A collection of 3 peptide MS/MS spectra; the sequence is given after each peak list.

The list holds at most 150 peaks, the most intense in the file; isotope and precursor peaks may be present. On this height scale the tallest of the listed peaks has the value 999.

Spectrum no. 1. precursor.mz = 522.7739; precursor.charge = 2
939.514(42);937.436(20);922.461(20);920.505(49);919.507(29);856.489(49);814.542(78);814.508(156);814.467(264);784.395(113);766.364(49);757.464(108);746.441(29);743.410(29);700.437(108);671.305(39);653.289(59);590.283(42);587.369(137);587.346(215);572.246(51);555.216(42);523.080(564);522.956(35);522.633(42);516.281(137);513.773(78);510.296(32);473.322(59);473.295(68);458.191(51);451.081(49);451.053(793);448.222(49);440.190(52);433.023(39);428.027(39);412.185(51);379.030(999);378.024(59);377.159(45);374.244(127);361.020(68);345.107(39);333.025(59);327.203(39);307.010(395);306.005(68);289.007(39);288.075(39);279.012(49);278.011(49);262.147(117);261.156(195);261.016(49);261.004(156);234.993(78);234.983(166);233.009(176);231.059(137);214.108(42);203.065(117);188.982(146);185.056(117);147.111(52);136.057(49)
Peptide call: DDGGLNVINK - near certain
Calculated monoisotopic mass: 1043.5247 Da; Mass error: +8.1 ppm; Bonds covered: 7 of 9; Source protein: Outer membrane lipoprotein Blc (blc, P0A902); Position in protein: 68-77
Peak annotations: 147.111 is y1+, 203.065 is a2+, 231.059 is b2+, 261.156 is y2+, 327.203 is LNV internal, 345.107 is b4+, 374.244 is y3+, 458.191 is b5+, 513.773 is precursor-H2O++, 555.216 is b6-NH3+, 587.346 is y5+, 653.289 is b7-H2O+, 671.305 is b7+, 700.437 is y6+, 757.464 is y7+, 766.364 is b8-H2O+, 784.395 is b8+, 814.467 is y8+

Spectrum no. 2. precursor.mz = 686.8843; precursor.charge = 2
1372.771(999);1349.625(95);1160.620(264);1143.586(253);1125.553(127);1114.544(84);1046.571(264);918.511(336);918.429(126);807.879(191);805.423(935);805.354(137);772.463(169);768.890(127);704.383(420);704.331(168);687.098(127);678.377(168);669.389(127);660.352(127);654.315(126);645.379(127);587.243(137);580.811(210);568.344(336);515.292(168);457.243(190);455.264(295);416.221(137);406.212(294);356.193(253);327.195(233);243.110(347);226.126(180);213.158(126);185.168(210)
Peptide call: VINQLTGGLAGMAK - very likely
Calculated monoisotopic mass: 1371.7544 Da; Mass error: -0.3 ppm; Bonds covered: 6 of 13; Source protein: Dihydrolipoyl dehydrogenase (lpdA, P0A9P2); Position in protein: 93-106
Peak annotations: 185.168 is a2+, 213.158 is b2+, 243.110 is NQ internal, 356.193 is INQ internal, 406.212 is y4+, 455.264 is b4+, 457.243 is NQLT internal, 568.344 is b5+, 580.811 is y12++, 669.389 is b6+, 678.377 is precursor-NH3++, 704.383 is y8+, 805.423 is y9+, 918.511 is y10+, 1046.571 is y11+, 1143.586 is y12-NH3+, 1160.620 is y12+, 1372.771 is precursor+

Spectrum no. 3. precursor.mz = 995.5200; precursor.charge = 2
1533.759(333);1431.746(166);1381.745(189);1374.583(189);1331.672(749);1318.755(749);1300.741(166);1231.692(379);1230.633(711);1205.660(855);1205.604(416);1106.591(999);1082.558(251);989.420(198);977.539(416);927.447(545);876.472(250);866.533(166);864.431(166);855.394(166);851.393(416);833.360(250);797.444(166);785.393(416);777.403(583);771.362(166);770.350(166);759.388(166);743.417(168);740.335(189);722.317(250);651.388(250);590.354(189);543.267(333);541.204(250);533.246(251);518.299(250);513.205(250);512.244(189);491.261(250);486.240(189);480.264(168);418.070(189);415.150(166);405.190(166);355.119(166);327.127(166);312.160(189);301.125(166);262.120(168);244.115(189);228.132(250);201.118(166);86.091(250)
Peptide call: IEGGEWLVETVKMLTER - very likely
Calculated monoisotopic mass: 1989.0241 Da; Mass error: +0.7 ppm; Bonds covered: 5 of 16; Source protein: 3-methyl-2-oxobutanoate hydroxymethyltransferase (panB, Q8X929); Position in protein: 113-129
Peak annotations: 480.264 is y8-H2O++, 486.240 is GEWL internal, 518.299 is y4+, 785.393 is b7+, 977.539 is y8+, 1106.591 is y9+, 1205.660 is y10+, 1300.741 is y11-H2O+, 1318.755 is y11+

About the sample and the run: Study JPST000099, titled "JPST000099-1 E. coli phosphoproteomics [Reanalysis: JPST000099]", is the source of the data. Sample origin: Escherichia coli. Proteolysis: trypsin. Data were collected on TripleTOF 5600.